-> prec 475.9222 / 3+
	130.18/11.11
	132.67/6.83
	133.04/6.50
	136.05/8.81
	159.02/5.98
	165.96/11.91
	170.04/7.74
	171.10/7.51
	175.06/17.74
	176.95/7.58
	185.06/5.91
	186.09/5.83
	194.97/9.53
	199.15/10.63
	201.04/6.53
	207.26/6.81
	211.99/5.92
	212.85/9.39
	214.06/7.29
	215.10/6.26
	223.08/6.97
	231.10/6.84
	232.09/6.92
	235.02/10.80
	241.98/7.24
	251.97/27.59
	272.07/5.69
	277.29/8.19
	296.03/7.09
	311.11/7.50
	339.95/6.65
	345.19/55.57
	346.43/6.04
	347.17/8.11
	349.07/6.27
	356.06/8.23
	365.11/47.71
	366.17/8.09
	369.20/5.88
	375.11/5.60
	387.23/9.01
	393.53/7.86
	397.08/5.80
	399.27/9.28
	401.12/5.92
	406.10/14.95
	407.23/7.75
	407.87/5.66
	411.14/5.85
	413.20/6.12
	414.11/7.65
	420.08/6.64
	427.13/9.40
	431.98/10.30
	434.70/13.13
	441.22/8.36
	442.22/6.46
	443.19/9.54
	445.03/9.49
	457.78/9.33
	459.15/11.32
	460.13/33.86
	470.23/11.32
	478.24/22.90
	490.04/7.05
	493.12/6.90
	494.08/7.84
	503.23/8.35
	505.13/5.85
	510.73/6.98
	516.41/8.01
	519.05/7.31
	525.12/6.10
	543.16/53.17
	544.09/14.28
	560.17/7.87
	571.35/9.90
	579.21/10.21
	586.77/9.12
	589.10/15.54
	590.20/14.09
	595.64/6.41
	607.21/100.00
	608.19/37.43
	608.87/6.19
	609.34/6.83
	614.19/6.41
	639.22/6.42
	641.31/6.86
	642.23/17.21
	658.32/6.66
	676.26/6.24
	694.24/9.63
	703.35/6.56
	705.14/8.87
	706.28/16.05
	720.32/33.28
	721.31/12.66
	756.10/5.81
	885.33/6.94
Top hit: NHLIEIVM[Oxidation]DLGR (prob. 0.99)
Intensity explained: 35%
Source protein: Single-stranded nucleic acid binding R3H (Tery_3015, Q110A4)
Residues: 29-40
Protein's organism: Trichodesmium erythraeum
Interpreted peaks: 175.06 y1; 232.09 y2; 345.19 y3; 460.13 y4; 706.28 y6; 251.97 b2; 365.11 b3; 478.24 b4; 720.32 b6; 443.19 y4-17; 235.02 b2-17; 347.17 b3-18; 607.21 y5 or b5; 366.17 b3 13C; 721.31 b6 13C

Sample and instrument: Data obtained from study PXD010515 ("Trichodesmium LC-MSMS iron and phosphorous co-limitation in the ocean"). Biological source: Trichodesmium erythraeum IMS101. Proteins were subjected to digestion with trypsin. MS instrument: Orbitrap Fusion. Fragments were measured at unit resolution, so match them within 0.5 m/z.